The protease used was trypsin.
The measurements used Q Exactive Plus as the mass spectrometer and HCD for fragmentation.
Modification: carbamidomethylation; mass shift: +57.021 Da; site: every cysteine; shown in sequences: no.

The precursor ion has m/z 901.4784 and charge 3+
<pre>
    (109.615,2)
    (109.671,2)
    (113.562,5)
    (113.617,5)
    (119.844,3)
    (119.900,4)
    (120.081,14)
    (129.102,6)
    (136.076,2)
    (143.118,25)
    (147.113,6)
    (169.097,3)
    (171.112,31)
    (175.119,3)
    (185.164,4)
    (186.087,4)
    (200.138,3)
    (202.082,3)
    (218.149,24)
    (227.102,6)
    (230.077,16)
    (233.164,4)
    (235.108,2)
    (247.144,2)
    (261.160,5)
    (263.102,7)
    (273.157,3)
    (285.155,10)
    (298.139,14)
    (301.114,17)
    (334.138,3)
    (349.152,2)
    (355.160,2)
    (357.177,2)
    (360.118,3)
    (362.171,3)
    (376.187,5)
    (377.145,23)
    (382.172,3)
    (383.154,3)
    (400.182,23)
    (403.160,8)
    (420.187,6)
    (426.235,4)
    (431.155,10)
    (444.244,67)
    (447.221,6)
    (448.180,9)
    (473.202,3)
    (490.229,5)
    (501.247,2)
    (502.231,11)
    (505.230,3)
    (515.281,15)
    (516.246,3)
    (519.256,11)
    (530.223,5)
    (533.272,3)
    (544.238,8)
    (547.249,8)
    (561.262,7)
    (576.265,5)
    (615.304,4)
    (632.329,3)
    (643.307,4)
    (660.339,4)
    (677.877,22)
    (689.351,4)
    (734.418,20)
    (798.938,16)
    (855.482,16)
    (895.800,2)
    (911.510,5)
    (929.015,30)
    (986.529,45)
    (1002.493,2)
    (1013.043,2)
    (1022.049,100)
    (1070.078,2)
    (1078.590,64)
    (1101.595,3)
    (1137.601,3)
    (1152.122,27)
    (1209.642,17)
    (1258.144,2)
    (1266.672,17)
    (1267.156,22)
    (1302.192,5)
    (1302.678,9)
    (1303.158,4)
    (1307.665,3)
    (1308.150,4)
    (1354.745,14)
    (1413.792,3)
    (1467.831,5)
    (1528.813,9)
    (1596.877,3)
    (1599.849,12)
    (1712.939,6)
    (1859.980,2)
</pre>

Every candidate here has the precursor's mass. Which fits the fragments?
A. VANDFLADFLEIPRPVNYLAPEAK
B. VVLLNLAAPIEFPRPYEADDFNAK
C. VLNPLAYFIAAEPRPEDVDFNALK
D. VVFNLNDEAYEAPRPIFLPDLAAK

A, peptide VANDFLADFLEIPRPVNYLAPEAK.

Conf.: very high
Annotation:
| m/z | ion |
|---|---|
| 1022.049 | y18^2 |
| 444.244 | y4 |
| 1078.590 | y19^2 |
| 986.529 | y17^2 |
| 171.112 | b2 |
| 929.015 | y16^2 |
| 1152.122 | y20^2 |
| 143.118 | a2 |
| 218.149 | y2 |
| 377.145 | internal NDF |
| 400.182 | b4 |
| 677.877 | y12^2 |
| 734.418 | y13^2 |
| 301.114 | internal AND |
| 1209.642 | y21^2 |
| 855.482 | y15^2 |
| 230.077 | internal ND |
| 798.938 | y14^2 |
| 515.281 | y5 |
| 120.081 | imm(F) |
| 298.139 | internal APE |
| 1354.745 | y12 |
| 519.256 | a5 |
| 285.155 | b3 |
| 448.180 | internal ANDF |
| 547.249 | b5 |
| 263.102 | internal DF |
| 447.221 | internal DFLA |
| 227.102 | internal PE |
| 129.102 | y1-H2O |
| 147.113 | y1 |
| 376.187 | internal DFL |
| 261.160 | internal FL |
| 490.229 | internal NDFL |
| 530.223 | b5-NH3 |
| 1467.831 | y13 |
| 643.307 | b6-NH3 |
| 660.339 | b6 |
| 426.235 | y4-H2O |
| 186.087 | internal AN |
| 233.164 | internal FL-CO |
| 1101.595 | y10 |
| 383.154 | b4-NH3 |
| 202.082 | internal ND-CO |
| 200.138 | y2-H2O |
| 1596.877 | y14 |
| 382.172 | b4-H2O |
| 334.138 | internal ADF |
| 505.230 | internal DFLE |
| 169.097 | internal AP |
| 235.108 | internal DF-CO |
| 1013.043 | y18-H2O^2 |
| 1258.144 | y22-NH3^2 |
| 1070.078 | y19-NH3^2 |
| 895.800 | prec-NH3^3 |
| 136.076 | imm(Y) |